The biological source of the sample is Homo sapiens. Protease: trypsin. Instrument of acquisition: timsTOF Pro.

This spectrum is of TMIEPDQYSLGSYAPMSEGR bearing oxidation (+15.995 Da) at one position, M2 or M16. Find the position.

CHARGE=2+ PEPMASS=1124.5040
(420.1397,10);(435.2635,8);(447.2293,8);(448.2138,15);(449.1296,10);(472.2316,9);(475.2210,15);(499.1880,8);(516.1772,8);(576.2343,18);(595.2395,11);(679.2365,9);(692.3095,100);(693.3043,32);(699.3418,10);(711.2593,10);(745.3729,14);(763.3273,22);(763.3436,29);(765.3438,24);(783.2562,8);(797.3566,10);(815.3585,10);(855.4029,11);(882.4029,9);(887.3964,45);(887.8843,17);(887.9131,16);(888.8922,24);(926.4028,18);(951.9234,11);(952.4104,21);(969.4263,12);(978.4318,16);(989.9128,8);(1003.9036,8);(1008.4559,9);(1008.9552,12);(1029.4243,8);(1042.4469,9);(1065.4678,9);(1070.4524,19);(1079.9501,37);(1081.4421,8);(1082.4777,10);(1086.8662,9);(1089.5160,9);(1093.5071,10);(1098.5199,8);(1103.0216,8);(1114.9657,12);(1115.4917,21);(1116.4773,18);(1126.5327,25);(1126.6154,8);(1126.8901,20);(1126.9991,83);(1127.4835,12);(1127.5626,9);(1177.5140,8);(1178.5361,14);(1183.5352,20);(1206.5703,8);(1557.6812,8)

The signal assigned to y6 at 692.3095, y7 at 763.3436 and y16^2+ at 887.3964 is compatible with M16 and not with M2. The modification sits at M16, so the peptide is TMIEPDQYSLGSYAPM[+15.9949]SEGR.

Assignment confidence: 99%
Annotated peaks: 448.2138 y4, 595.2395 y5 +M[+15.9949], 692.3095 y6 +P, 763.3436 y7 +A, 926.4028 y8 +Y, 1070.4524 y10 +GS, 1183.5352 y11 +L, 887.3964 y16^2+, 951.9234 y17^2+ +E, 1008.4559 y18^2+ +I, 475.2210 b4, 815.3585 b7 +PDQ, 978.4318 b8 +Y, 1065.4678 b9 +S, 1178.5361 b10 +L, 699.3418 y7-CH4SO, 1206.5703 y12-CH4SO, 797.3566 b7-H2O, 447.2293 a4, 1115.4917 precursor-H2O^2+, 1008.9552 y18^2+ iso1